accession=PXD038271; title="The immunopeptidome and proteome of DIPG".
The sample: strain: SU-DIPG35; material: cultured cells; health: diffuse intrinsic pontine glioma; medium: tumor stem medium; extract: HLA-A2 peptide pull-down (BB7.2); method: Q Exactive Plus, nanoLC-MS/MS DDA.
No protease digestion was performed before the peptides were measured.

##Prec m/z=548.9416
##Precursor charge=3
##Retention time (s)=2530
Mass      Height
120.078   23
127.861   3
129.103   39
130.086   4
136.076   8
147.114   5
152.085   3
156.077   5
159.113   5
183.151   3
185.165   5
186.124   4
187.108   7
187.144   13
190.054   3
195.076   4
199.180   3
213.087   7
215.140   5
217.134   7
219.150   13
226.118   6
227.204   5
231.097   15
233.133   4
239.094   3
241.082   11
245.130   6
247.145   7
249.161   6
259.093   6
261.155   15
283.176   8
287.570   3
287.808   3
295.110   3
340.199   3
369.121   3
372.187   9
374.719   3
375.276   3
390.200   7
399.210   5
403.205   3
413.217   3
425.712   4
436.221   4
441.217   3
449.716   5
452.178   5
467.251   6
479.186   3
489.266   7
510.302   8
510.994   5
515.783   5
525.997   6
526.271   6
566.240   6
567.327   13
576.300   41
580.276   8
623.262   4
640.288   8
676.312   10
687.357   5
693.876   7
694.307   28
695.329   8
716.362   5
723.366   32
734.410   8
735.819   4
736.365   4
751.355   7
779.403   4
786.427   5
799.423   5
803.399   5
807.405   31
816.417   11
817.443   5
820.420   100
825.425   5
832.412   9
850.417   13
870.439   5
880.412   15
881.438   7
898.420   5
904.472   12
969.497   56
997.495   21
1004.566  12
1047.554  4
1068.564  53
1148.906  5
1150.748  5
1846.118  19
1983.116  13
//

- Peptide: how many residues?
  15 amino acid residues.

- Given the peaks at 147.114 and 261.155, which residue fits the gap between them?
  Measured gap 114.041 versus residue mass 114.043: a match to asparagine (N).

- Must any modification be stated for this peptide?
  No, nothing to report.

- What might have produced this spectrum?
  EEGPGKNLPFSVENK (very high)

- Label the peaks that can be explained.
  120.078	immonium F
129.103	y1-H2O
130.086	y1-NH3
147.114	y1
231.097	a2
241.082	b2-H2O
259.093	b2
261.155	y2
283.176	PGK internal
340.199	GPGK internal
372.187	y3-H2O
390.200	y3
413.217	b8(2+)
452.178	b5-H2O
467.251	y8(2+)
489.266	y4
510.302	PGKNL internal
526.271	b10-H2O(2+)
576.300	y5
580.276	b6-H2O
693.876	y13(2+)
694.307	b7-H2O
723.366	y6
803.399	y7-NH3
807.405	b8-H2O
820.420	y7
825.425	b8
1047.554	y9

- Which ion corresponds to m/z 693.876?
  m/z 693.876 is assigned as y13(2+), that is, the last 13 residues (GPGKNLPFSVENK), charge 2+.

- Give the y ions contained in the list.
  y1, y2, y3, y4, y5, y6, y7, y8, y9 and y13.